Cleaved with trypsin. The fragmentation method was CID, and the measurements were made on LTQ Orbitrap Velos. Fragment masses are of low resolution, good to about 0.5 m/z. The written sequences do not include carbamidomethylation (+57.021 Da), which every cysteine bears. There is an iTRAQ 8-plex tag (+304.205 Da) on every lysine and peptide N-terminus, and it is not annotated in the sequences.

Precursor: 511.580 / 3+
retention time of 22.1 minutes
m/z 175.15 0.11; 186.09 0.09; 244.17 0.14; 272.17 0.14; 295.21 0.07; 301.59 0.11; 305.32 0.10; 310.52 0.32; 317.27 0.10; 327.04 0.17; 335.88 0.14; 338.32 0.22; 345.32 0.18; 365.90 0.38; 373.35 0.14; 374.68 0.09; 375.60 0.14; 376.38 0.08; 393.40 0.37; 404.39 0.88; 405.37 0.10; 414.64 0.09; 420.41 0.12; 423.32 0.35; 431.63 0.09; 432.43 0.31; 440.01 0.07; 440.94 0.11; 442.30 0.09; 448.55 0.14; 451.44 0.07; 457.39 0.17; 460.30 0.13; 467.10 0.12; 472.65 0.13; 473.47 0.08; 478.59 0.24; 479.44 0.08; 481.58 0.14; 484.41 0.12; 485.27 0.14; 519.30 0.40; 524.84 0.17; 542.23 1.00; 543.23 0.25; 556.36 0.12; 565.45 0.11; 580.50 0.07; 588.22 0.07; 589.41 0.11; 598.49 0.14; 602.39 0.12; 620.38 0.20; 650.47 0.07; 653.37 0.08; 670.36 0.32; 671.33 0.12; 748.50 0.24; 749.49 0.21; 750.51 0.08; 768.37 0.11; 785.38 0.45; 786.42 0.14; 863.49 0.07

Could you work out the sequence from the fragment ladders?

Precursor (3+) at m/z 511.580: neutral mass 1531.718 Da.

Series: y; read from: C-terminus; start: water plus a proton (19.018):
y1 175.15: +156.13 = R
y2 338.32: +163.17 = Y
y3 485.27: +146.95 = a mass that would fit F, or M(+15.99)
y4 542.23: +56.96 = G
y5 670.36: +128.13 = Q
y6 785.38: +115.02 = D
Beyond the last y ion, up to the whole peptide (MH+): 747.35 = an unread stretch

With a proton (1.007) as the starting point, the b ladder from the N-terminus reads:
b1 404.39: +403.38 = V with the terminal +304.21
b2 519.30: +114.91 = D
b3 620.38: +101.08 = T
b4 748.50: +128.12 = Q
b5 863.49: +114.99 = D

Together the steps give VDTQDQG(146.95 Da)YR, with each open stretch written as its mass.

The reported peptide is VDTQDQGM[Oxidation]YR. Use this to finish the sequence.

- M[Oxidation]: calculated 147.035, observed 146.95
The peptide's calculated mass is 1531.724 Da.

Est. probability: 0.99
Ion assignments:
mz,ion
175.15,y1
338.32,y2
485.27,y3
542.23,y4
670.36,y5
335.88,y5²⁺
785.38,y6
393.40,y6²⁺
457.39,y7²⁺
565.45,y9²⁺
404.39,b1
519.30,b2
620.38,b3
748.50,b4
863.49,b5
432.43,b5²⁺
524.84,b7²⁺
598.49,b8²⁺
653.37,y5-NH3
768.37,y6-NH3
602.39,b3-H2O
423.32,b5-H2O²⁺
405.37,b1 13C
543.23,y4 13C
671.33,y5 13C
786.42,y6 13C